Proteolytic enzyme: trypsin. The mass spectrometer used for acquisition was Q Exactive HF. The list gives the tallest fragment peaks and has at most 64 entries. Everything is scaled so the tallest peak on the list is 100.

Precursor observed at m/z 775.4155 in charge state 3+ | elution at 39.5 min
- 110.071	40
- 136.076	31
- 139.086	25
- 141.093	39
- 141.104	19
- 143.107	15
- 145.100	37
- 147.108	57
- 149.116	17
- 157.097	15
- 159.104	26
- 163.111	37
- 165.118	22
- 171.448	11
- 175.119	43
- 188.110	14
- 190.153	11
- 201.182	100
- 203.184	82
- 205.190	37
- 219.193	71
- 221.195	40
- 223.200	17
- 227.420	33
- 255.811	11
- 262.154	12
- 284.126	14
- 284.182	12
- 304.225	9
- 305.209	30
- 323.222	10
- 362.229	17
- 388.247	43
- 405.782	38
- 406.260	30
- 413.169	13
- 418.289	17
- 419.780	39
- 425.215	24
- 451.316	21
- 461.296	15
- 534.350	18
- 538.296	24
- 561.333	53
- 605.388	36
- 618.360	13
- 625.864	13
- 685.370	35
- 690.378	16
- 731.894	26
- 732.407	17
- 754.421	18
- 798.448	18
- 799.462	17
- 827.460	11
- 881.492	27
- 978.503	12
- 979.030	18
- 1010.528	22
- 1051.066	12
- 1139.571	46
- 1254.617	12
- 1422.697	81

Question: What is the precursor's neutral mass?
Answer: Mass (neutral) 2323.225 Da, computed as (m/z − 1.00728) × 3.

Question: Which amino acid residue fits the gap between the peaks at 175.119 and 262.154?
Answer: The difference is 87.035, which corresponds to serine (S), residue mass 87.032.

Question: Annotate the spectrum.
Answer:
136.08  imm. Y
175.12  y1+
262.15  y2+
406.26  b1+
419.78  b2++
425.22  y3+
538.30  y4+
561.33  b5++
625.86  b6++
685.37  y5+
690.38  b7++
798.45  y6+
881.49  y7-CH4SO+
1010.53  y8-CH4SO+
1139.57  y9-CH4SO+
1422.70  y12-CH4SO+

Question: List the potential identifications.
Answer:
1. (itraq8)-TK(itraq8)PADEEM(ox)LFIYSR | very high

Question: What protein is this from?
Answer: Acyl-CoA-binding protein (DBI, A0A8C2XT85), residues 18 to 31.

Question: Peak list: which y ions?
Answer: y1, y2, y3, y4, y5 and y6.